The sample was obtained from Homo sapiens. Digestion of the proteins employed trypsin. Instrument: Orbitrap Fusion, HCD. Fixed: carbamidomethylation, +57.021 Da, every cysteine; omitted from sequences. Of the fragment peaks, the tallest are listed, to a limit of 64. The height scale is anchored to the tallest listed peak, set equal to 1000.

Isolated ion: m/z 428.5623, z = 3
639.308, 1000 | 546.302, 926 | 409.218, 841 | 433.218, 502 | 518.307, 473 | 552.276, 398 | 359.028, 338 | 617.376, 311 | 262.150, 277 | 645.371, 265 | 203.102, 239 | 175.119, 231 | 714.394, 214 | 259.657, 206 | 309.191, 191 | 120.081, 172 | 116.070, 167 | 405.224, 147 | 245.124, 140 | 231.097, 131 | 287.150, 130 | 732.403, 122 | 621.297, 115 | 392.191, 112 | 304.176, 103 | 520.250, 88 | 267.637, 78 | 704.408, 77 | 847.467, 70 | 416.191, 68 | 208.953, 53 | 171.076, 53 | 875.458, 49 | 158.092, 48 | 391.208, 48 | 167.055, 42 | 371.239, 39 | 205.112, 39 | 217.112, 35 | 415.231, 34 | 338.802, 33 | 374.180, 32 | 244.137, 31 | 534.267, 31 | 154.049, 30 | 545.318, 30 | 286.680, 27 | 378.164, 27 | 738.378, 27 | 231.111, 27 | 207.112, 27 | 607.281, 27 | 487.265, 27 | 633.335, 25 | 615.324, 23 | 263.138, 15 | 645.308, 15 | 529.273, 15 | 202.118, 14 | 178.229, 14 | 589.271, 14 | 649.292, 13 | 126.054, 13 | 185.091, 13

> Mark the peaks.
F immonium (120.08) | y1-17 (158.09) | y1 (175.12) | internal SE[Methyl]-28 (203.10) | y3(2+) (205.11) | b3(2+) (217.11) | internal SE[Methyl] (231.10) | y2-18 (244.14) | y2-17 (245.12) | y2 (262.15) | y4-18(2+) (267.64) | b2-17 (287.15) | b2 (304.18) | internal SE[Methyl]F (378.16) | y3-18 (391.21) | y3-17 (392.19) | a3 (405.22) | y3 (409.22) | b3-17 (416.19) | b3 (433.22) | a4 (518.31) | b4-17 (529.27) | y4-18 (534.27) | b4 (546.30) | y4 (552.28) | a5 (617.38) | y5-18 (621.30) | y5 (639.31) | b5 (645.37) | a6 (704.41) | b6-18 (714.39) | b6 (732.40) | y6 (738.38) | a7 (847.47) | b7 (875.46)

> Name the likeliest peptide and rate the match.
FRELVSE[Methyl]FSR (0.90)

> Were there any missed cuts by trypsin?
Missed sites: 1, after R2.

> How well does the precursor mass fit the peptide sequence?
The theoretical m/z is 428.5629, which gives an error of -1.5 ppm.